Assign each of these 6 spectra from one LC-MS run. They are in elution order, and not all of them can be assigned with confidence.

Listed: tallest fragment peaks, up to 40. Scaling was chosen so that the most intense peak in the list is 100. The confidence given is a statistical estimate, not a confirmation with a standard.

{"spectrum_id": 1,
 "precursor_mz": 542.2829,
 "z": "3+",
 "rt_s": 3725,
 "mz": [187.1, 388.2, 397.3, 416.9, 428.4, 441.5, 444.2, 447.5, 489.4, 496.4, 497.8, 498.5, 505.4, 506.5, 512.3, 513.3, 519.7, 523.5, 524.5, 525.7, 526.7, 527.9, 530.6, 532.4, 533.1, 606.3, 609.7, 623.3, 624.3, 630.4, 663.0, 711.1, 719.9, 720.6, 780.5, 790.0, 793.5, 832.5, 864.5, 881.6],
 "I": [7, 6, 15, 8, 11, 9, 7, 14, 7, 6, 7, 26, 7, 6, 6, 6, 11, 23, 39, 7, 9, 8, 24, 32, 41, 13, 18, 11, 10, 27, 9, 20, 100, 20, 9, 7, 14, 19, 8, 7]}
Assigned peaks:
  428.4 y4
  630.4 y6
  793.5 y7
  397.3 y7++
  864.5 y8
  606.3 y11++
  663.0 y12++
  719.9 y13++
  187.1 b2
  832.5 b8
  416.9 b8++
  498.5 b9++
  711.1 y13-H2O++
  533.1 b10-H2O++
Putative peptide: GENLHPLAYSDAPLK, firm, 99%

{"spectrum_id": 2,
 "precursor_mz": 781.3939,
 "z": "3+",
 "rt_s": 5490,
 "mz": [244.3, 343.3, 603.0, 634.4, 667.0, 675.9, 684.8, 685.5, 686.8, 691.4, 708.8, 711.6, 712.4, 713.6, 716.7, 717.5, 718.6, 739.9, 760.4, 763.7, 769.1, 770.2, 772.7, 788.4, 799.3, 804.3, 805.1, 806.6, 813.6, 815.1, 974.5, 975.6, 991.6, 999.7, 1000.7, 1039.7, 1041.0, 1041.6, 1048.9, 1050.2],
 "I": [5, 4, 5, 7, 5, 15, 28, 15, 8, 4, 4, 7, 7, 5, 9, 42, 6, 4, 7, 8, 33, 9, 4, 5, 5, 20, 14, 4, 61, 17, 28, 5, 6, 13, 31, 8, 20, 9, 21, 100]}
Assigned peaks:
  813.6 y15++
  684.8 y19+++
  717.5 b6
  1000.7 b9
  804.3 y15-H2O++
  718.6 b6 iso1
Putative peptide: [+42.0106]-M[+15.9949]TNAKILVAHISESDADEAIR, tentative, 55%; or M[+15.9949]TNAK[+42.0106]ILVAHISESDADEAIR, speculative, 5%

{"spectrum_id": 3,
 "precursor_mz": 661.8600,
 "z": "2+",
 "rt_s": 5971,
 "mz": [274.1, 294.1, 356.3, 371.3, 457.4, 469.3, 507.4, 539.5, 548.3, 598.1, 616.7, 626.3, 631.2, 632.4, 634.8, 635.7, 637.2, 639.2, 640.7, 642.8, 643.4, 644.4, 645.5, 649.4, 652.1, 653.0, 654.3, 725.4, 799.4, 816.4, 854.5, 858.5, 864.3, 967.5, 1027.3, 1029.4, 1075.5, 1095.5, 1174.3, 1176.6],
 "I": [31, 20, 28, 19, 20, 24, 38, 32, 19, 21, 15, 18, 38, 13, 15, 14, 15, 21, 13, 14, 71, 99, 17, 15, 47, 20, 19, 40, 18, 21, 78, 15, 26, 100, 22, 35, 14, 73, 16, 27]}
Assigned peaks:
  294.1 y2
  507.4 y4
  654.3 y5
  725.4 y6
  854.5 y7
  967.5 y8
  1095.5 y9
  548.3 y9++
  469.3 b4
  816.4 b7
  1029.4 b9
  1176.6 b10
  539.5 y9-H2O++
  799.4 b7-NH3
Putative peptide: NLQLEAFNVFK, firm, 99%

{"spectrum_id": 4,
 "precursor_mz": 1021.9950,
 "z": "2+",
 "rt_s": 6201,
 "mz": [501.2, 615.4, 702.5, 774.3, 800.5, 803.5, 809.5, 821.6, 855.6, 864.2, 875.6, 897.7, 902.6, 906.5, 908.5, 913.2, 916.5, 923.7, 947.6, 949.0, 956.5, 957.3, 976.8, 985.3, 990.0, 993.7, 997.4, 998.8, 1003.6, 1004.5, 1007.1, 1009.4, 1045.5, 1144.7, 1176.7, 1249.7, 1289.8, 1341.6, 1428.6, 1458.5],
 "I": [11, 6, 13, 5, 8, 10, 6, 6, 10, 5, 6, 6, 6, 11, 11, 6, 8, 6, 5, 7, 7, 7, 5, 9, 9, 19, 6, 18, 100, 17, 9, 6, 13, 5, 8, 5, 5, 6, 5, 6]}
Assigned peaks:
  501.2 y5
  615.4 y6
  702.5 y7
  803.5 y8
  916.5 y9
  1045.5 y10
  1176.7 y11
  1289.8 y12
  998.8 b8
  1341.6 b11
  1428.6 b12
Putative peptide: NSYQNFLMEITSNPSVAK, good, 90%

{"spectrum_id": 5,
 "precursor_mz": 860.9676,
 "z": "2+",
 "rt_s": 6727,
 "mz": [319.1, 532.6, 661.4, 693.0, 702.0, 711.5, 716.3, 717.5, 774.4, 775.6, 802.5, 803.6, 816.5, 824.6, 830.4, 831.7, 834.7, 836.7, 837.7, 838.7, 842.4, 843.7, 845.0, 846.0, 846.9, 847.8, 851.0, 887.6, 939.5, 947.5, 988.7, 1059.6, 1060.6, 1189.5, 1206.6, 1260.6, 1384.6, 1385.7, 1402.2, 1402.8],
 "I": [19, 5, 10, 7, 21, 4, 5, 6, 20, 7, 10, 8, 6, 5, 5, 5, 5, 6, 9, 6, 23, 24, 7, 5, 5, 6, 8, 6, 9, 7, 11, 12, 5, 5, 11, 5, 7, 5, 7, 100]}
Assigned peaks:
  661.4 y6
  774.4 y7
  887.6 y8
  988.7 y9
  1059.6 y10
  1206.6 y11
  1402.8 y13
  702.0 y13++
  319.1 b3
  947.5 b9
  1189.5 b11
  1260.6 b12
  693.0 y13-H2O++
  716.3 b7-NH3
  816.5 b8-H2O
Putative peptide: NGFPVFATIIEANSIK, firm, 99%

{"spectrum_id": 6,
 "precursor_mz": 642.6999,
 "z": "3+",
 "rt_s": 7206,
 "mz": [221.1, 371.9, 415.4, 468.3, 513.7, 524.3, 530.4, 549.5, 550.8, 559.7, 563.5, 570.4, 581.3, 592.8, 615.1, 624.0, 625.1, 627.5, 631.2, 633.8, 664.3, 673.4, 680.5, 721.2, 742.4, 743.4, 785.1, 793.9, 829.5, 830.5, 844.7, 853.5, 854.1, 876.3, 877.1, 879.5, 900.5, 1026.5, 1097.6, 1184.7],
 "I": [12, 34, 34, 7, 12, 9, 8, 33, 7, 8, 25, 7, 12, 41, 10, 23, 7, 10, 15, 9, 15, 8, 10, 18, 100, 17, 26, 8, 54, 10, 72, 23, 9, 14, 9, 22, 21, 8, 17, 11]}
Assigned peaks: no ion series assigned
Putative peptide: no confident match

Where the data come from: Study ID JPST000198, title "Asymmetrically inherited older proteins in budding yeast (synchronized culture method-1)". The biological source of the sample is Saccharomyces cerevisiae. The study looks for older proteins that are asymmetrically kept by budding yeast mother cells during division. Cells were synchronized in G1 with alpha-factor mating pheromone, then grown through one cycle while newly made proteins were labelled with a stable isotope amino acid. Mother and daughter cells were then separated and analysed in three datasets, each split into fractions. The sample: material: mother cells; treatment: alpha-factor synchronization; time: one cell cycle after G1 release; fraction: fraction 9. Digestion: trypsin. Run on LTQ Orbitrap. Fragments were measured at unit resolution, so match them within 0.5 m/z.